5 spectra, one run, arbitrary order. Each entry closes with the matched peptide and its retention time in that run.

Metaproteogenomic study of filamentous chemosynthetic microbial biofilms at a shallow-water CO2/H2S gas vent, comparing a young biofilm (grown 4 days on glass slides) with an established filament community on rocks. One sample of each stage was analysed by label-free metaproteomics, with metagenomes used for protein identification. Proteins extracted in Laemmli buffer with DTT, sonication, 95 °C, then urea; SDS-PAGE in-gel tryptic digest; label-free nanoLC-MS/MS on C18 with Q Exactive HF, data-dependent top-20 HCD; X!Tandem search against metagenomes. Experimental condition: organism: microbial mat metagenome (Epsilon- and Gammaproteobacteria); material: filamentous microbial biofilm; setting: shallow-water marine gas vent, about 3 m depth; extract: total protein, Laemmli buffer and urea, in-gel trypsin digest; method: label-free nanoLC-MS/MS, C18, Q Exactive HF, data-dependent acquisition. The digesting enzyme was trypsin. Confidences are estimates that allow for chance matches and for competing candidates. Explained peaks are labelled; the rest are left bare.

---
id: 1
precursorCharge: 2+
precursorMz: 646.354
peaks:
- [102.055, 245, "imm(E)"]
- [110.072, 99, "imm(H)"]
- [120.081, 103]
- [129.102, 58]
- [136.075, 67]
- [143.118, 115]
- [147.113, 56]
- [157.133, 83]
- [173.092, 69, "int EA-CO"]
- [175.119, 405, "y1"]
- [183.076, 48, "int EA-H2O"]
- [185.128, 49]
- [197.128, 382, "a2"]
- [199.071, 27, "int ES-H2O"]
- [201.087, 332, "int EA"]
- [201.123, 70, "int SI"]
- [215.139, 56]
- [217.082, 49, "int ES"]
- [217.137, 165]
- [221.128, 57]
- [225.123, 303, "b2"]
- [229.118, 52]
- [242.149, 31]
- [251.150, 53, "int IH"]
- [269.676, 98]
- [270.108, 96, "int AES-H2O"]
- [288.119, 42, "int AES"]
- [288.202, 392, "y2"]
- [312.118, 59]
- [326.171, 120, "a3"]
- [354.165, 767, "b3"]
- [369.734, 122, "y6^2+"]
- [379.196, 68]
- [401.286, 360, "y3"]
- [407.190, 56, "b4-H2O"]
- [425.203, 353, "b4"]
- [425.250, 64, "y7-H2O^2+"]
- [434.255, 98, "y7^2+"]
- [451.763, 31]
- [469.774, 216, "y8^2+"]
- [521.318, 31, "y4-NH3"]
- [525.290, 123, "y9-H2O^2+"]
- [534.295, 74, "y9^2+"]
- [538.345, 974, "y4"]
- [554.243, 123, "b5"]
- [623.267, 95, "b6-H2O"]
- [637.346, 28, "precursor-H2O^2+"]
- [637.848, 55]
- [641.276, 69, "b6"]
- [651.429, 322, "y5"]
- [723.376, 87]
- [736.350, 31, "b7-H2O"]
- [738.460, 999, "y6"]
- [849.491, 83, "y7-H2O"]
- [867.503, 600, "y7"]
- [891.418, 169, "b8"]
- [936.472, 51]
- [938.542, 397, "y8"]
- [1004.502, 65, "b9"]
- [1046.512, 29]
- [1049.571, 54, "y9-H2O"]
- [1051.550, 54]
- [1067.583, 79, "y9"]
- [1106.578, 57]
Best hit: (pyro)-QLEAESIHILR (prob. 99%)
tR = 121.9 min

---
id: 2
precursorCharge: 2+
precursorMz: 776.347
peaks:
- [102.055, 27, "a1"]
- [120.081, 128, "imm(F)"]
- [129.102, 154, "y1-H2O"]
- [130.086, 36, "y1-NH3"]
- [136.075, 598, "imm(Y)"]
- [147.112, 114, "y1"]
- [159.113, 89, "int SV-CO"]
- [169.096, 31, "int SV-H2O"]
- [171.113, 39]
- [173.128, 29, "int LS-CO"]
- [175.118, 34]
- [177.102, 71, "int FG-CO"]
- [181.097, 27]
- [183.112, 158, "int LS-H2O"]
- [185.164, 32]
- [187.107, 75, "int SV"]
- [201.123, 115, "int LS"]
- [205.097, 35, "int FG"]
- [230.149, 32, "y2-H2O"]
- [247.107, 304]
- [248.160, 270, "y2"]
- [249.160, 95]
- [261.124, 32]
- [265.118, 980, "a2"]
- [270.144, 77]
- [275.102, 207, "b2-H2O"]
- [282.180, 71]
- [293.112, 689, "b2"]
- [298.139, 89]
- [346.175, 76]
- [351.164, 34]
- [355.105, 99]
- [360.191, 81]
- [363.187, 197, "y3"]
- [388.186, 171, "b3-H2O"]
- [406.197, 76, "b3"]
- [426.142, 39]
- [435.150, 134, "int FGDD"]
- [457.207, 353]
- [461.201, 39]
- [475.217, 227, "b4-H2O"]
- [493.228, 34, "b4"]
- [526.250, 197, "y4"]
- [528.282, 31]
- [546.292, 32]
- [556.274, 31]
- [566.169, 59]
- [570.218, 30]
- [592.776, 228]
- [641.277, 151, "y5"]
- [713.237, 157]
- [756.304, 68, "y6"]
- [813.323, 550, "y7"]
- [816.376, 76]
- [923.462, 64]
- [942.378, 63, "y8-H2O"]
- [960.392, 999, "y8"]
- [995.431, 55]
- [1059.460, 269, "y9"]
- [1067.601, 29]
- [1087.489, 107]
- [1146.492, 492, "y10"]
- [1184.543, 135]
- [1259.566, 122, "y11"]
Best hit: EYLSVFGDDYDTK (prob. 99%)
tR = 117.6 min

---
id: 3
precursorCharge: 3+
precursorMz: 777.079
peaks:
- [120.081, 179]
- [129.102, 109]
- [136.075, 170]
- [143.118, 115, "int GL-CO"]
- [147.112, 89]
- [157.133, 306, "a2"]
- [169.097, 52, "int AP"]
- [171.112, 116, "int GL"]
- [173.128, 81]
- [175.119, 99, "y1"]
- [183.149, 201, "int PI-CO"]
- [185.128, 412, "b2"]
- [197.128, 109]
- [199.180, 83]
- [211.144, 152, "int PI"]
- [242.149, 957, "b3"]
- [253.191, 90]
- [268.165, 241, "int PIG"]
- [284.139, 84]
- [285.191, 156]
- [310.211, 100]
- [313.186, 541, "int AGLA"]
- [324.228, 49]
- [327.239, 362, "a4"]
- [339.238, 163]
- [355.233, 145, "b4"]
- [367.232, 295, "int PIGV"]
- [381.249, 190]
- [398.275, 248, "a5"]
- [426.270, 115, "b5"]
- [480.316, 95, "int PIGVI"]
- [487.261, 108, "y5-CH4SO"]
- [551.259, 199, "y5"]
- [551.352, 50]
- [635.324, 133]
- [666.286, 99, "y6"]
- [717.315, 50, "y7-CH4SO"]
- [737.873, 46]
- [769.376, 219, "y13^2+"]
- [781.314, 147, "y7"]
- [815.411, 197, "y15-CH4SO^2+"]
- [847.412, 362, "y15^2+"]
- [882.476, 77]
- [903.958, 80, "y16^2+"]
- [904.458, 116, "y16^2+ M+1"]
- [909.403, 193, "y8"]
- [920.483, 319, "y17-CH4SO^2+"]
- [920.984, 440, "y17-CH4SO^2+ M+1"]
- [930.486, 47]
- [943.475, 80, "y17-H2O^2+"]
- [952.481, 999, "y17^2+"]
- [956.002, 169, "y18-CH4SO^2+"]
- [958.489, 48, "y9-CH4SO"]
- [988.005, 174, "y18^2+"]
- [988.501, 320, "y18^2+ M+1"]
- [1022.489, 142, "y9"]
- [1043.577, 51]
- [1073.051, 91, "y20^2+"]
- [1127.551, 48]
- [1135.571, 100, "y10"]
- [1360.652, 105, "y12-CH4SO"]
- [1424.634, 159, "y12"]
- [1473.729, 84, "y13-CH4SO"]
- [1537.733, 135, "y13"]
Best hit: LAGLAPIGVIC(cam)EIIKDDGTM(ox)AR (prob. 99%)
tR = 151.1 min

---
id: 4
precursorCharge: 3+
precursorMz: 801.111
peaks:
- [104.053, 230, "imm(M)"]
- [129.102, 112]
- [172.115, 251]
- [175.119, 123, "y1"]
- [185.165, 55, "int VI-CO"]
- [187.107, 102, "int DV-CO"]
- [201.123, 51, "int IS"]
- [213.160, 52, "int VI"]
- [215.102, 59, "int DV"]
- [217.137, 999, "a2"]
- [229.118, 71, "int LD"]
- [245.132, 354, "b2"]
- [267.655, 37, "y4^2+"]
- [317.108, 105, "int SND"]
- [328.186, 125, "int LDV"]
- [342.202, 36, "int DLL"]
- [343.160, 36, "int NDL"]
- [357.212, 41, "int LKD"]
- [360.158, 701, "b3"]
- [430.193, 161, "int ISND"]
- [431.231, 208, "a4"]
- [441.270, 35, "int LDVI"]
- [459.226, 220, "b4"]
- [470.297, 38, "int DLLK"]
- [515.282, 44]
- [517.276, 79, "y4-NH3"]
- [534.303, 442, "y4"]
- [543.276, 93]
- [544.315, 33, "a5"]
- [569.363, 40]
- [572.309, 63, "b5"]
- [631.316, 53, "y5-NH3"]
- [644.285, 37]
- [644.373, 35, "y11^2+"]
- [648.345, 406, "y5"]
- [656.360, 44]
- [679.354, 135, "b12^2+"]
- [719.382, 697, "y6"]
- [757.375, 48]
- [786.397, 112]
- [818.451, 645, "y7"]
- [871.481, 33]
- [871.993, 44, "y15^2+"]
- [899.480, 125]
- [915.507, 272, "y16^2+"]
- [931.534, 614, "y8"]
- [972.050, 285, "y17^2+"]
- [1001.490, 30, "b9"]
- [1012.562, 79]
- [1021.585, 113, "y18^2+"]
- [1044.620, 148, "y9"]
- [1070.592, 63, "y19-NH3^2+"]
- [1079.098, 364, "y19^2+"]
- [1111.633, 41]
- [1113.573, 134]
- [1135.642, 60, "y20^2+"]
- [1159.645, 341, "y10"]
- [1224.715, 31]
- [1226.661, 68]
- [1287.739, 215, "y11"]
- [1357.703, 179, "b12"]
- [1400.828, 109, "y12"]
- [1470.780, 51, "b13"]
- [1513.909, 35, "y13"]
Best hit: MLDVISNDLLKDILVANPYVR (prob. 99%)
tR = 157.9 min

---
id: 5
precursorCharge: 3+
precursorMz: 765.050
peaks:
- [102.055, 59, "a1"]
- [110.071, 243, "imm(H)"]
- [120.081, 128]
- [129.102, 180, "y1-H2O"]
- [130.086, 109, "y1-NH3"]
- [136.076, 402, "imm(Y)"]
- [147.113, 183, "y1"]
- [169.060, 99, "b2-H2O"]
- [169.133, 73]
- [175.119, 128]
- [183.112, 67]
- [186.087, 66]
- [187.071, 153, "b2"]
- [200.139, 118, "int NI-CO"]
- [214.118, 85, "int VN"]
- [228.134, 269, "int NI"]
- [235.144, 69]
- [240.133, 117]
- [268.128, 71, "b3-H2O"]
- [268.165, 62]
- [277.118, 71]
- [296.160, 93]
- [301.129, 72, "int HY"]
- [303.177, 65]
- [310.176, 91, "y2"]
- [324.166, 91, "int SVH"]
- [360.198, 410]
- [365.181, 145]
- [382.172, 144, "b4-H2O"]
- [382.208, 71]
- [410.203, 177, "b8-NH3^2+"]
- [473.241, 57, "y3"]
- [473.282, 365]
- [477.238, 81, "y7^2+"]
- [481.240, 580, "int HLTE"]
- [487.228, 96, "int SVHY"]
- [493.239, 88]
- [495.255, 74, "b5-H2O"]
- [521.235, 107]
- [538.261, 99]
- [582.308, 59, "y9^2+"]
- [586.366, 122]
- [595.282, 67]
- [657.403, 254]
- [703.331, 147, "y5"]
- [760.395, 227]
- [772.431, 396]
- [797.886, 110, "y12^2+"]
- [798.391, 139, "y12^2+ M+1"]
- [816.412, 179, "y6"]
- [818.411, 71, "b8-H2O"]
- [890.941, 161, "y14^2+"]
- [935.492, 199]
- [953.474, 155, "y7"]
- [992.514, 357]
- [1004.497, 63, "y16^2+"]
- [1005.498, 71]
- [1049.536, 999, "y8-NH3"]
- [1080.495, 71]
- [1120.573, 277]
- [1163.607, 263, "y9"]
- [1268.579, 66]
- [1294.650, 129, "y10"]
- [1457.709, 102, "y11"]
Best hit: EGVNISVHYMPLHLTEYYK (prob. 99%)
tR = 126.3 min